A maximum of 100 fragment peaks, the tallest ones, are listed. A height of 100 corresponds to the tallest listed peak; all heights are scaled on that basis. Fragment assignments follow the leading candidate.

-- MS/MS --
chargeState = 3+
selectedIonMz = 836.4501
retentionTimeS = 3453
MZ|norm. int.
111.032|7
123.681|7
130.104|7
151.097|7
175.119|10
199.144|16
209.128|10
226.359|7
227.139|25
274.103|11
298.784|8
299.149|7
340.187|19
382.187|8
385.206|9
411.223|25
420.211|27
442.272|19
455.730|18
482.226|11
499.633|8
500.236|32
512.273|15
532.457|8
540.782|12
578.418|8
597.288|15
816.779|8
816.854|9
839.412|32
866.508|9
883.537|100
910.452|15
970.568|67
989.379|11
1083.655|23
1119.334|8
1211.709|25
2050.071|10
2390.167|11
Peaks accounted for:
ion	m/z
y(1)+	175.119
y(9)+	883.537
y(9)++	442.272
y(10)+	970.568
y(11)+	1083.655
y(13)+	1211.709
b(2)+	227.139
b(4)+	385.206
b(5)+	500.236
b(6)+	597.288
b(8)+	839.412
b(9)+	910.452
y(9)-NH3+	866.508
b(2)-H2O+	209.128
b(5)-H2O+	482.226
a(2)+	199.144
ASD internal	274.103
PLE internal	340.187
PLEA internal	411.223
Potential peptides:
1. [Delta:H(2)C(2)]-VTASDPLEALGSEGALSPGGLASLLR (0.40)
2. anything else (0.60)
Measured neutral mass: 2506.328 Da

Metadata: Digestion of the proteins employed trypsin. Spectrometer: Q Exactive.